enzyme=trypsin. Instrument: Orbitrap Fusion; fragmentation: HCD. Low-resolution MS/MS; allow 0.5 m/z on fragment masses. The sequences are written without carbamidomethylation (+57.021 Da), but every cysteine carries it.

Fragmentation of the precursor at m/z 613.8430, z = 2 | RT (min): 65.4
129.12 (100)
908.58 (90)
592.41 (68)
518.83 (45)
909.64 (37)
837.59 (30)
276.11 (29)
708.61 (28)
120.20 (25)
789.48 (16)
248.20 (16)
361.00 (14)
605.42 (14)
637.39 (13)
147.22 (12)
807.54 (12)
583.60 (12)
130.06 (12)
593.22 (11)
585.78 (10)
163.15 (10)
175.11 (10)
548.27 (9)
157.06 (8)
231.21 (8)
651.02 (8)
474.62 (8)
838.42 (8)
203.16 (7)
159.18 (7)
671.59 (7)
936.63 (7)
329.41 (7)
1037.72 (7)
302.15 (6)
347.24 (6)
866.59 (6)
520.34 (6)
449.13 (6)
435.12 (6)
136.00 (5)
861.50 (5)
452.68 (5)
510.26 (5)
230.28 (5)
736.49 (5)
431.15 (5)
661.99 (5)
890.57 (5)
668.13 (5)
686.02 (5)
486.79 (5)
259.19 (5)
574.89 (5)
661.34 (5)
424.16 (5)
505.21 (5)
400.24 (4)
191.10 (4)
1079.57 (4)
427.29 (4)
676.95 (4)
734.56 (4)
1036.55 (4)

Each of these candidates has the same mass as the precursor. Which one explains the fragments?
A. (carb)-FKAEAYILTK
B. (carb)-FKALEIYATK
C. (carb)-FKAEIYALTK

(carb)-FKAEAYILTK, labeled A. b and y ions that find a matching peak: 12 for A, 7 for B and 10 for C.

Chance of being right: 90%
What each peak is: 129.12 is y1-H2O; 908.58 is y8; 518.83 is y9 2+; 909.64 is y8 isotope; 837.59 is y7; 708.61 is y6; 120.20 is imm(F); 248.20 is y2; 361.00 is y3; 637.39 is y5; 147.22 is y1; 163.15 is a1; 231.21 is y2-NH3; 474.62 is y4; 838.42 is y7 isotope; 302.15 is b2-NH3; 866.59 is b7; 136.00 is imm(Y); 230.28 is y2-H2O; 736.49 is b6-NH3; 890.57 is y8-H2O; 191.10 is b1; 1036.55 is y9